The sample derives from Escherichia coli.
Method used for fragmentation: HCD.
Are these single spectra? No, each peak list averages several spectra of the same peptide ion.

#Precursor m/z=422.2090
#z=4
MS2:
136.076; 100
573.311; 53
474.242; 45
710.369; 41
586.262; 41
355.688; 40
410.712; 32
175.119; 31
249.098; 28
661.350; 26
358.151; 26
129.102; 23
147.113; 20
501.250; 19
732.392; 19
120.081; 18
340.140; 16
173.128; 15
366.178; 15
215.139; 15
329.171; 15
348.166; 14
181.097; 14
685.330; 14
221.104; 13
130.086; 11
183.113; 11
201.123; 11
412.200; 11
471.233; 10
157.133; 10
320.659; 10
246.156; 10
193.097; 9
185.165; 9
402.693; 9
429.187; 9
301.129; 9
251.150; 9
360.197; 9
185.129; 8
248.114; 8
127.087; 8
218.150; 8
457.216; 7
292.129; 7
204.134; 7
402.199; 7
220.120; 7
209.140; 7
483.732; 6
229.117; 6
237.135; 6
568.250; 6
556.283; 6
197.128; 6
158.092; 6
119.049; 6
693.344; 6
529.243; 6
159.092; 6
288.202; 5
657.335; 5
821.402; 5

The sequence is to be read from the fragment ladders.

Precursor (4+) at m/z 422.2090: neutral mass 1684.807 Da.

Reading from the C-terminal end, the y series starts at water plus a proton (19.018):
y1 175.119: +156.101 = R
y2 246.156: +71.037 = A
y3 360.197: +114.041 = N
y4 474.242: +114.045 = N
y5 573.311: +99.069 = V
y6 710.369: +137.058 = H
The last y ion falls 975.45 short of MH+, which corresponds to residues left unassigned

The b-ion series, read from the N-terminus, with a start of 1.007 (one proton):
b? 358.151: +357.144 = residues left unassigned
b? 471.233: +113.082 = L/I
b? 586.262: +115.029 = D
b? 685.330: +99.068 = V

Across the two ladders, b 685.330 to the complement of y 710.369: 291.12 = a gap (could be Q + Y, in either order)

Partial sequence: [357.144 Da]LDV[291.12 Da]HVNNAR. Each L may be isoleucine.

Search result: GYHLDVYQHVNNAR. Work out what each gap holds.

The gap of 357.144 is GYH, calculated 357.144.
The gap of 291.12 is YQ, calculated 291.122.
Whole peptide: calculated 1684.807 Da, measured 1684.807.

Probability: 0.99
Explained peaks: imm. Y (136.076); y5 (573.311); y4 (474.242); y6 (710.369); b5 (586.262); y6^2 (355.688); y1 (175.119); b3 (358.151); y8^2 (501.250); b3-18 (340.140); internal-HLD (366.178); b6 (685.330); internal-LD-28 (201.123); b4 (471.233); y2 (246.156); a2 (193.097); internal-YQH (429.187); internal-YH (301.129); internal-HL (251.150); y3 (360.197); y4-17 (457.216); internal-YQ (292.129); internal-HV-28 (209.140); internal-LD (229.117); internal-HV (237.135); b5-18 (568.250); y5-17 (556.283); y1-17 (158.092); y6-17 (693.344); internal-YHLD (529.243); a6 (657.335); y7-17 (821.402)